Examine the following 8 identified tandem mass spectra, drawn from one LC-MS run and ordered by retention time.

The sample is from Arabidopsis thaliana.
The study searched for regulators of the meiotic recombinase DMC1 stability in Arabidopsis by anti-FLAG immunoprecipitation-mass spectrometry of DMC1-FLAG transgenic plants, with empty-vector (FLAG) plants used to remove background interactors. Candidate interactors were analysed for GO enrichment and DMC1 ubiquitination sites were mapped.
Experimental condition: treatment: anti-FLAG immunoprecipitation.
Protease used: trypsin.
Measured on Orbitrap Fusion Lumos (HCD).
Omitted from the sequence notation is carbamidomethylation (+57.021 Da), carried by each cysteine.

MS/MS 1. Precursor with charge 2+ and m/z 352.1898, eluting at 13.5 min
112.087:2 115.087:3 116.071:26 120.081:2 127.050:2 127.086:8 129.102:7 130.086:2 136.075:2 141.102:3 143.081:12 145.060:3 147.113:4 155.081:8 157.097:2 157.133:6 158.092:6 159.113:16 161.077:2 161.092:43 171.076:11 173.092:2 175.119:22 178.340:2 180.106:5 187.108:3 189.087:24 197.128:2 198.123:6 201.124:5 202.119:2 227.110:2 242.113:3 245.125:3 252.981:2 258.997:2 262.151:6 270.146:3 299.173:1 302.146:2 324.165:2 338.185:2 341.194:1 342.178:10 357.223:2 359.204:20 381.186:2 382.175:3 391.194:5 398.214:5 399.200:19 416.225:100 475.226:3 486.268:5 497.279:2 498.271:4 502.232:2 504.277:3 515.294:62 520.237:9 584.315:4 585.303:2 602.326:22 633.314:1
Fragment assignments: y1 +R at 175.12, y2 +S at 262.15, y3 +P at 359.20, y4 +G at 416.23, y5 +V at 515.29, y6 +S at 602.33, b2 +TS at 189.09, y1-NH3 at 158.09, y2-NH3 at 245.13, y3-H2O at 341.19, y3-NH3 at 342.18, y4-H2O at 398.21, y4-NH3 at 399.20, y5-H2O at 497.28, y5-NH3 at 498.27, y6-H2O at 584.32, y6-NH3 at 585.30, b2-H2O at 171.08, b3-H2O at 270.15, a2 at 161.09, internal GP-CO at 127.09, internal VG-CO at 129.10, internal GP at 155.08, internal VG at 157.10, internal SV-CO at 159.11, internal SV at 187.11, internal GPS at 242.11, imm. R-NH3 at 112.09
Ranking:
  TSVGPSR, very high
Residues the ladder does not order: none

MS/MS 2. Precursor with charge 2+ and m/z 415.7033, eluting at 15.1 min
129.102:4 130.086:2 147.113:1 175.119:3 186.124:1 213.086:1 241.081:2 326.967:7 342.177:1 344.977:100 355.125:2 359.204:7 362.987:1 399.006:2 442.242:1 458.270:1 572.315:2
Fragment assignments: y1 +R at 175.12, y3 +PS at 359.20, y4 +V at 458.27, y5 +N at 572.32, y3-NH3 at 342.18, b2-H2O at 241.08, b3-H2O at 355.13
Ranking:
  EENVPSR, high
Residues the ladder does not order: P5-S6

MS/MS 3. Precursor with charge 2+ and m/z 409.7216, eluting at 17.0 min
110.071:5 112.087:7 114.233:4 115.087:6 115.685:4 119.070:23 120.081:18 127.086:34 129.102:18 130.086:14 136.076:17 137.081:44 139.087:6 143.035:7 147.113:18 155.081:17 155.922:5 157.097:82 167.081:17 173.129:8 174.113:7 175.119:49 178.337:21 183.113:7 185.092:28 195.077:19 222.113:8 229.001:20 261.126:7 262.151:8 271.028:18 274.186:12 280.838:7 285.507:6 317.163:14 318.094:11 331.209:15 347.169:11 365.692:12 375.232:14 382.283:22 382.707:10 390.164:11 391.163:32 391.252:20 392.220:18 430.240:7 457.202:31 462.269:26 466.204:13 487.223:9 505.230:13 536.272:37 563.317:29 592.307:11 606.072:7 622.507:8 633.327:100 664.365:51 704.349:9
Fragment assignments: y1 +R at 175.12, y2 +S at 262.15, y3 +I at 375.23, y4 +S at 462.27, y5 +T at 563.32, y6 +T at 664.37, b2 +GP at 155.08, a2 at 127.09, imm. R-NH3 at 112.09
Ranking:
  GPTTSISR, very high
Residues the ladder does not order: G1-P2

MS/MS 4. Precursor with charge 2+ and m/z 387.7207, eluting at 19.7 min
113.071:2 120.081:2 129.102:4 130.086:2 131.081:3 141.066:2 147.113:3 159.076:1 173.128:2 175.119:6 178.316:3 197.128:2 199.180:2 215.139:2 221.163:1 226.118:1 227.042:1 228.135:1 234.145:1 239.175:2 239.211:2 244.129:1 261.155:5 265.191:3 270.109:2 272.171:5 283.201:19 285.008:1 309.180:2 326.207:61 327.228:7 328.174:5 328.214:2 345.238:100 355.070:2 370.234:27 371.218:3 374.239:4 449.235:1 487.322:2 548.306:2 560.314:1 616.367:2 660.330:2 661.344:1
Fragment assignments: y1 +K at 147.11, y2 +N at 261.16, y3 +L at 374.24, y4 +I at 487.32, y5 +E at 616.37, b2 +GT at 159.08, y1-H2O at 129.10, y1-NH3 at 130.09, y2-NH3 at 244.13, b2-H2O at 141.07, b3-H2O at 270.11, a2 at 131.08
Ranking:
  GTEILNK, high
Residues the ladder does not order: G1-T2

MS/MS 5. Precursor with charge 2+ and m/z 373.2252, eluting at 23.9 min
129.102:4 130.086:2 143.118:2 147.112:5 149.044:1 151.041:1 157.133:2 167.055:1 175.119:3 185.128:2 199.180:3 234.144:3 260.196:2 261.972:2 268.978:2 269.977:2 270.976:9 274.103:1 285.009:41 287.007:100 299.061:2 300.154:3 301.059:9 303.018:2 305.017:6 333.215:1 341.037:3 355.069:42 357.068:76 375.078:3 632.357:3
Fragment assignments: y1 +K at 147.11, y2 +S at 234.14, y3 +V at 333.22, y6 +ADL at 632.36, b2 +LA at 185.13, b3 +D at 300.15, y1-H2O at 129.10, y1-NH3 at 130.09, a2 at 157.13
Ranking:
  LADLVSK, high
Residues the ladder does not order: none

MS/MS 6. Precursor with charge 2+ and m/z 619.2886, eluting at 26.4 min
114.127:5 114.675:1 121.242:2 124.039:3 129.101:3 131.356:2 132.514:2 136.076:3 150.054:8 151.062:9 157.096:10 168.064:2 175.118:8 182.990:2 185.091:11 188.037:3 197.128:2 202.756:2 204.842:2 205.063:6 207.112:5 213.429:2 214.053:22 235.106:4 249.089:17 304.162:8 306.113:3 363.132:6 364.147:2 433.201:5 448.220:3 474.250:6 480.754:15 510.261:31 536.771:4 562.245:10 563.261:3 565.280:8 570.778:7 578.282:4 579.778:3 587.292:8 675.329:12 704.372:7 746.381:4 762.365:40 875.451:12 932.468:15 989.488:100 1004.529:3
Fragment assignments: y1 +R at 175.12, y2 +E at 304.16, y3 +E at 433.20, y4 +E at 562.25, y5 +L at 675.33, y6 +S at 762.37, y7 +L at 875.45, y8 +G at 932.47, y9 +G at 989.49, b2 +TM[Oxidation] at 249.09, b3 +G at 306.11, b4 +G at 363.13, b2-CH4SO at 185.09, precursor-CH4SO++ at 587.29, internal M[Oxidation]G at 205.06
Ranking:
  TM[Oxidation]GGLSLEEER, very high
Residues the ladder does not order: T1-M2

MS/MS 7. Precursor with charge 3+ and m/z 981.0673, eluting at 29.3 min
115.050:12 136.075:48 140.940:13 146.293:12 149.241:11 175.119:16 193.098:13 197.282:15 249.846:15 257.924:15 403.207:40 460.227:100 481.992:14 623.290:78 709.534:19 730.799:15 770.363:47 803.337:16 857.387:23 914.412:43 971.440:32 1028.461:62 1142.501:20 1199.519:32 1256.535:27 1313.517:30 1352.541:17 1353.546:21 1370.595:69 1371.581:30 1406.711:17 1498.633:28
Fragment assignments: y1 +R at 175.12, y5 at 403.21, y6 +G at 460.23, y7 +Y at 623.29, y8 +F at 770.36, y9 +S at 857.39, y10 +G at 914.41, y11 +G at 971.44, y12 +G at 1028.46, y13 +N at 1142.50, y14 +G at 1199.52, y15 +G at 1256.54, y17 +GG at 1370.60, y19 +GA at 1498.63, b2 +GG at 115.05, y17-NH3 at 1353.55, b10-CH4SO at 803.34, imm. Y at 136.08
Ranking:
  GGGGYDM[Oxidation]GGVGGGGAGGYGAGGGGNGGGSFYGGGGGR, high
Residues the ladder does not order: G3-Y18, G19-A20

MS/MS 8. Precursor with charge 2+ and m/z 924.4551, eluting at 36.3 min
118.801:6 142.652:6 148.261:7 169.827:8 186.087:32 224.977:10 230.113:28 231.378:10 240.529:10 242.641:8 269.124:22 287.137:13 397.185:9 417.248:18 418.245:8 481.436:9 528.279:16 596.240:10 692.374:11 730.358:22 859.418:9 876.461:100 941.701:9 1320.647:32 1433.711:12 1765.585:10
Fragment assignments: y4 at 417.25, y6 +FQ at 692.37, y8 +PS at 876.46, y12 at 1320.65, b2 +GQ at 186.09, b3 +T at 287.14, b5 +QI at 528.28, b3-H2O at 269.12, b4-H2O at 397.19, internal QT at 230.11
Ranking:
  GQTQISDEIPSFQGNVK, high
Residues the ladder does not order: G1-Q2, Q4-I5, S6-I9, P10-S11, F12-Q13, G14-K17